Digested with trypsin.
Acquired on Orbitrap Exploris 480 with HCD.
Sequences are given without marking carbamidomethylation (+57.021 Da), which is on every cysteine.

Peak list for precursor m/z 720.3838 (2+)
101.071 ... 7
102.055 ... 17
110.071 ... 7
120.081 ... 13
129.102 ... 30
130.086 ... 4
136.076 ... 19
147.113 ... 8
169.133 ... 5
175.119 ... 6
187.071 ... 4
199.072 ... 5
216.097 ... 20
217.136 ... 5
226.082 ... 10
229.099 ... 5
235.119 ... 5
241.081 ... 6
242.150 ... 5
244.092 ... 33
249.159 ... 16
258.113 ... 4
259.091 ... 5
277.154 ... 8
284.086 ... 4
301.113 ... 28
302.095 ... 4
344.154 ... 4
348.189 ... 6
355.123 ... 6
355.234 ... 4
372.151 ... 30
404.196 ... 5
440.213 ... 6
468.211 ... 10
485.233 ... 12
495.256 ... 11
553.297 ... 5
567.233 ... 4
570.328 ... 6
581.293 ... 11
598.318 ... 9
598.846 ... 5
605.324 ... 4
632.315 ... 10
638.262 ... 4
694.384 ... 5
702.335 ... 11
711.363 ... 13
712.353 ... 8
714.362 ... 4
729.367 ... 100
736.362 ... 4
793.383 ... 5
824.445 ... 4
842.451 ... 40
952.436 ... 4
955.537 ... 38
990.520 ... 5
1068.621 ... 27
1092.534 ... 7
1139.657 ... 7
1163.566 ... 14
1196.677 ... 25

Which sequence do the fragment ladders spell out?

Precursor m/z = 720.3838, charge = 2+, neutral mass = 1438.753 Da.

The y series goes from the C-terminus, and its starting value is water plus a proton (19.018):
y1 147.113: +128.095 = K
y3 348.189: +201.076 = possibly N + S
y4 495.256: +147.067 = F
y5 632.315: +137.059 = H
y6 729.367: +97.052 = P
y7 842.451: +113.084 = L/I
y8 955.537: +113.086 = L/I
y9 1068.621: +113.084 = L/I
y10 1139.657: +71.036 = A
y11 1196.677: +57.020 = G
Last y -> MH+ (whole peptide): 243.08 = possibly D + Q, or E + N, or G + W

b ladder, read from the N-terminal end, beginning with a proton (1.007):
b2 244.092: +243.085 = possibly D + Q, or E + N, or G + W
b3 301.113: +57.021 = G
b4 372.151: +71.038 = A
b5 485.233: +113.082 = L/I
b6 598.318: +113.085 = L/I

What the steps support is [gap 243.085]GALLLPHF[gap 201.076]K; they leave the rest open. L is written for L/I.

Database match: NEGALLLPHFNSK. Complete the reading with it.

The gap of 243.085 is NE, calculated 243.086.
The gap of 201.076 is NS, calculated 201.075.
The whole peptide comes to 1438.757 Da, against 1438.753 measured.

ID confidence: secure
Annotated peaks:
102.055 → immonium E
110.071 → immonium H
120.081 → immonium F
129.102 → y1-18
130.086 → y1-17
147.113 → y1
187.071 → internal EG
216.097 → a2
226.082 → b2-18
235.119 → internal PH
242.150 → internal GAL
244.092 → b2
284.086 → b3-17
301.113 → b3
344.154 → a4
348.189 → y3
355.123 → b4-17
355.234 → internal GALL
372.151 → b4
468.211 → b5-17
485.233 → b5
495.256 → y4
570.328 → y10^2
581.293 → b6-17
598.318 → b6
598.846 → y11^2
632.315 → y5
711.363 → y6-18
729.367 → y6
824.445 → y7-18
842.451 → y7
955.537 → y8
1068.621 → y9
1139.657 → y10
1196.677 → y11